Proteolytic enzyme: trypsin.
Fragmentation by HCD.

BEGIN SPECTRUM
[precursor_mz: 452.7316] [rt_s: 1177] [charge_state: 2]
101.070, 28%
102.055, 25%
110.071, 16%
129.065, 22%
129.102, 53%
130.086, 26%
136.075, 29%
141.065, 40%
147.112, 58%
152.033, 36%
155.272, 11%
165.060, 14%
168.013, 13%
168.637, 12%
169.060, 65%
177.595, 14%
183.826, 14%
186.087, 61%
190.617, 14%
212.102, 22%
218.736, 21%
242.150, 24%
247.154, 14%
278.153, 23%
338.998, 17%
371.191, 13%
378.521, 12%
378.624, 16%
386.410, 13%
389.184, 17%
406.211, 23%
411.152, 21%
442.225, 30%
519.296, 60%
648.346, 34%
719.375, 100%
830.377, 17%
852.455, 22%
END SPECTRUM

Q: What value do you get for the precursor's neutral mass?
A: Computed: 903.449 Da. Method: (m/z − 1.00728) × 2.

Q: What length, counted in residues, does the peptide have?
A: 8 residues long.

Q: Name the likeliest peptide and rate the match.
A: GQAELQMK
Posterior probability: 99%

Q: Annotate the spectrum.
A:
101.07,Imm-Q
102.06,Imm-E
129.10,y1-H2O
130.09,y1-NH3
147.11,y1
169.06,b2-NH3
186.09,b2
242.15,internal-LQ
278.15,y2
371.19,internal-ELQ
389.18,y3-NH3
406.21,y3
442.23,internal-QAEL
519.30,y4
719.38,y6

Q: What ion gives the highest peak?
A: The identity of the m/z 719.375 peak is y6: the last 6 residues (AELQMK), charge 1+.

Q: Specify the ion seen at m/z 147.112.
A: The peak at m/z 147.112 is assigned to y1, which represents the last residue (K), charge 1+.